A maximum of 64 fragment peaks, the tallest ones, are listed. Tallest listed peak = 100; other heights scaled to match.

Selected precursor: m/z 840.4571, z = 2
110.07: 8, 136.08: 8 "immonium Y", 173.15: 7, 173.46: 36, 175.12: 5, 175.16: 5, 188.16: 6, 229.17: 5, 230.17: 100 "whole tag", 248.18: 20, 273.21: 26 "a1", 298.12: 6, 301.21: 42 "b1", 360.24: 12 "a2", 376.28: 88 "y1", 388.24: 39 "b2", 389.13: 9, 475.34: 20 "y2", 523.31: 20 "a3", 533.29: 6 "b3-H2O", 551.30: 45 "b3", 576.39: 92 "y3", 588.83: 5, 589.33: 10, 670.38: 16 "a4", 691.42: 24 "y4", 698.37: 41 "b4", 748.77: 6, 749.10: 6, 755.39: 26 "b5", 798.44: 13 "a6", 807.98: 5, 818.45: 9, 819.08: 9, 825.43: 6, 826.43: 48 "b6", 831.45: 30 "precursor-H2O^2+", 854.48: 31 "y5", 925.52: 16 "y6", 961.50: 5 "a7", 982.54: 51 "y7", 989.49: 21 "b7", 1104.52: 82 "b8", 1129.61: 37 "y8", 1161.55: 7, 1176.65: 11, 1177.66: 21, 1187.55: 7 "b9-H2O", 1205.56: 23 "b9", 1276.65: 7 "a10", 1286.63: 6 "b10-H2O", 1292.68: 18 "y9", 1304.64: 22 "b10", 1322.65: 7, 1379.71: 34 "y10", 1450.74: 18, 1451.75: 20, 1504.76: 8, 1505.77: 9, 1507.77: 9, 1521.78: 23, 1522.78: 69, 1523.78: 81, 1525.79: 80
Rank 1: [TMT6plex]-ASYFGAYDTVK[TMT6plex] (confidence 99%)
Monoisotopic mass: 1678.8972 Da
Precursor error: +1.4 ppm
Bond coverage: 10 of 10
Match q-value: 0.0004
Source protein: ADP/ATP translocase 4 (SLC25A31, Q9H0C2)
Protein positions: 201-211
Neutral mass: 1678.900 Da
Order taken from the database: none

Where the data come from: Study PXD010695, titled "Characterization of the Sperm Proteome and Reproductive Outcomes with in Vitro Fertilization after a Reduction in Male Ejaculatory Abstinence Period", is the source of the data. Species of origin: Homo sapiens. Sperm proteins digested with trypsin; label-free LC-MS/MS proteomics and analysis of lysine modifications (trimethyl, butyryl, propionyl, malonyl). Recorded for this sample: material: sperm from semen; clinical group: normal. Digestion protease: trypsin. The instrument was Orbitrap Fusion, and the fragmentation method was HCD.